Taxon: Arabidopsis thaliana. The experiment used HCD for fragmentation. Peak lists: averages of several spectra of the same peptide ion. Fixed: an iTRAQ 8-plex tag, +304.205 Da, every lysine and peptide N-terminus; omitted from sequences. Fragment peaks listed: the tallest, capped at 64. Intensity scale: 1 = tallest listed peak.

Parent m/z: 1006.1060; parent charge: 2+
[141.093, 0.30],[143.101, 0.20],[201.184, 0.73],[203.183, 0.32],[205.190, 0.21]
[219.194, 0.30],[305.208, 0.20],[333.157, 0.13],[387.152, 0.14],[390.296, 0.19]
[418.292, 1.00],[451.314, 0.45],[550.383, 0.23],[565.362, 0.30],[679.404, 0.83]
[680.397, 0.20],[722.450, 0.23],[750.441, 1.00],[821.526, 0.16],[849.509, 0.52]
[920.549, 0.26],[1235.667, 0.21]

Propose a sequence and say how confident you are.
LFNAVAAEDLIVK (confidence 0.99)

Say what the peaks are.
418.292	b1
750.441	b4
679.404	b3
849.509	b5
451.314	y1
565.362	b2
920.549	b6
722.450	a4
550.383	y2
305.208	intact tag
680.397	b3+i
390.296	a1
387.152	int(AAED)
333.157	int(FNA)

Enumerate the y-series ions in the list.
y1 and y2.

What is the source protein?
Thiamine thiazole synthase, chloroplastic (THI1, Q38814), residues 181 to 193.